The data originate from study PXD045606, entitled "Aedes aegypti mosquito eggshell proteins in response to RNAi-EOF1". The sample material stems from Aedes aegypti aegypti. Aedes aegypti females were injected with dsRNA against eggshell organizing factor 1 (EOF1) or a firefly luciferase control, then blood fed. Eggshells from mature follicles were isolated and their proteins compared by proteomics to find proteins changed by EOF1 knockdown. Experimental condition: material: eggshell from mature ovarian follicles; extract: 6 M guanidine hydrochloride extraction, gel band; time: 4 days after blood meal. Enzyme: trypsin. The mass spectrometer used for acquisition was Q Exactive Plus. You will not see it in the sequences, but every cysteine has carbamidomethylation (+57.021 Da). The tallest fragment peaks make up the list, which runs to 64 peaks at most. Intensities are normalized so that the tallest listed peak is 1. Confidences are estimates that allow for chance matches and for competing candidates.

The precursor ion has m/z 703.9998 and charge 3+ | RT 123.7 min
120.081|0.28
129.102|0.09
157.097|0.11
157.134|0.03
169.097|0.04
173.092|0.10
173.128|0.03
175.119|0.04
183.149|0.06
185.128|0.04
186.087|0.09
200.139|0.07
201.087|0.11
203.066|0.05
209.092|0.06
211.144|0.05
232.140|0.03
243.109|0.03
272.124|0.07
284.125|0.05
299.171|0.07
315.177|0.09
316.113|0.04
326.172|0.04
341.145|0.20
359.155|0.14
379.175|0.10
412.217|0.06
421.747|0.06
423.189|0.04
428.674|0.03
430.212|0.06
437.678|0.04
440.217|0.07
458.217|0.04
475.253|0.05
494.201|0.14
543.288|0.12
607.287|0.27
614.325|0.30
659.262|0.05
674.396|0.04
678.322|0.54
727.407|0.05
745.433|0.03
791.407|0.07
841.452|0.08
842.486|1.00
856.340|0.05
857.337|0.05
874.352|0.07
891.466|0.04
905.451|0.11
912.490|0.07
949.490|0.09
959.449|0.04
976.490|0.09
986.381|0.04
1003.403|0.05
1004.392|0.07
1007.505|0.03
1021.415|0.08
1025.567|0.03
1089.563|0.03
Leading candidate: AEDTNQNTFIANIAIDM[Oxidation]GR
Match confidence: 99%
Formula: C87H140N26O33S | Intensity explained: 52% | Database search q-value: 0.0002 | Measured neutral mass: 2108.978 Da
Fragment ions:
- 175.119: y(1)+
- 232.140: y(2)+
- 379.175: y(3)+
- 494.201: y(4)+
- 607.287: y(5)+
- 678.322: y(6)+
- 791.407: y(7)+
- 905.451: y(8)+
- 976.490: y(9)+
- 1089.563: y(10)+
- 201.087: b(2)+
- 316.113: b(3)+
- 659.262: b(6)+
- 874.352: b(8)+
- 1021.415: b(9)+
- 315.177: y(3)-CH4SO+
- 543.288: y(5)-CH4SO+
- 614.325: y(6)-CH4SO+
- 727.407: y(7)-CH4SO+
- 841.452: y(8)-CH4SO+
- 912.490: y(9)-CH4SO+
- 1025.567: y(10)-CH4SO+
- 856.340: b(8)-H2O+
- 1003.403: b(9)-H2O+
- 1004.392: b(9)-NH3+
- 173.092: a(2)+
- 299.171: internal IAN
- 120.081: Imm-F
- 857.337: b(8)-H2O+ 13C